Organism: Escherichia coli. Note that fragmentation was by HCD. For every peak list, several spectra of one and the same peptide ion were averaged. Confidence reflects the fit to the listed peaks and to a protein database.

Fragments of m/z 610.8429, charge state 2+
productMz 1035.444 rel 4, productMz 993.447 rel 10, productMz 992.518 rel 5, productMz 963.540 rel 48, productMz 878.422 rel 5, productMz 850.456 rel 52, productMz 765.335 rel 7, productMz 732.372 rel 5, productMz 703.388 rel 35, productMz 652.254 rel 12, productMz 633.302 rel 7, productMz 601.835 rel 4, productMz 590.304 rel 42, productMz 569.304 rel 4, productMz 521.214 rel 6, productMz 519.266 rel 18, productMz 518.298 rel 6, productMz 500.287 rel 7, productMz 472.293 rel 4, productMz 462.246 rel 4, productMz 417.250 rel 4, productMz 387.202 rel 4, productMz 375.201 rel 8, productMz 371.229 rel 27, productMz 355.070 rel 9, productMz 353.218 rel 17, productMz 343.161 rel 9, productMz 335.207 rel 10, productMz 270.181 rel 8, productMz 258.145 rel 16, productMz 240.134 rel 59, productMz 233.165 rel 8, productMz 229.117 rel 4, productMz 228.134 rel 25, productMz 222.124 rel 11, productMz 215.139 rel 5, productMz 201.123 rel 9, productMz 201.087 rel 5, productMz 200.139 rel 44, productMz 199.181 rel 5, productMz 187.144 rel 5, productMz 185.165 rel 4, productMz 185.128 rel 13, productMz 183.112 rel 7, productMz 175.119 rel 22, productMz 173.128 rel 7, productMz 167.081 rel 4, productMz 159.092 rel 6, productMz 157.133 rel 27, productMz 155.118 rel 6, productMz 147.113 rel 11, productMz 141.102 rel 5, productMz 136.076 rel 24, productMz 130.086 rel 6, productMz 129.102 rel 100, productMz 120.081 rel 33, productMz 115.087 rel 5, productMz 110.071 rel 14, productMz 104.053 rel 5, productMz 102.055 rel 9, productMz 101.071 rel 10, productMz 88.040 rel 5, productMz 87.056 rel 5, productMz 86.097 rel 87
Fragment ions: 86.10 is L/I immonium | 102.06 is a1+ | 120.08 is F immonium | 157.13 is internal-IA-CO | 159.09 is W immonium | 175.12 is y1+ | 185.13 is internal-IA | 240.13 is b2-H2O+ | 258.15 is b2+ | 353.22 is b3-H2O+ | 371.23 is b3+ | 462.25 is y3+ | 500.29 is b4-H2O+ | 518.30 is b4+ | 519.27 is y4+ | 590.30 is y5+ | 601.84 is prec-H2O++ | 703.39 is y6+ | 850.46 is y7+ | 963.54 is y8+
Match: EKLFIAGWTR
Chance of being right: 99%
Modifications: none; Bonds covered: 7 of 9; Organism: Escherichia coli; Order not shown by the fragments: E1-K2, W8-T9